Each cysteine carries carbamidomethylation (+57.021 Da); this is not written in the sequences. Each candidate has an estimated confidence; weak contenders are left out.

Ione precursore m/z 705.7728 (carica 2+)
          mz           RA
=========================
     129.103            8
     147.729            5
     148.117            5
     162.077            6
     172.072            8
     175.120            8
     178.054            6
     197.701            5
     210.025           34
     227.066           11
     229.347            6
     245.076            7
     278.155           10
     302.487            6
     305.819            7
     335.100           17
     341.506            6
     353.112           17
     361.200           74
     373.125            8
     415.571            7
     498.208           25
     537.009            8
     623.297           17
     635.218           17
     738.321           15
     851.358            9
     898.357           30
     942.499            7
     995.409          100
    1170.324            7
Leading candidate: EDGNPCDFDWR - near certain
Mods: only the fixed ones
Chemical formula: C59H79N17O22S
Monoisotopic mass: 1409.5306 Da
Matched intensity: 63%
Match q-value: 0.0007
Protein match: Thioredoxin-related transmembrane protein 2 (TMX2, Q9Y320)
Order not shown by the fragments: E1-D2, G3-N4, F8-D9
Fragment matches:
ion	m/z
int GN	172.072
y1+	175.120
b2-H2O+	227.066
b2+	245.076
y2+	361.200
y7++	498.208
y4+	623.297
int PCDFD	635.218
y5+	738.321
y6+	898.357
y7+	995.409

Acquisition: The sample originates from Homo sapiens. Proteolytic enzyme: trypsin. The data were collected using HCD fragmentation.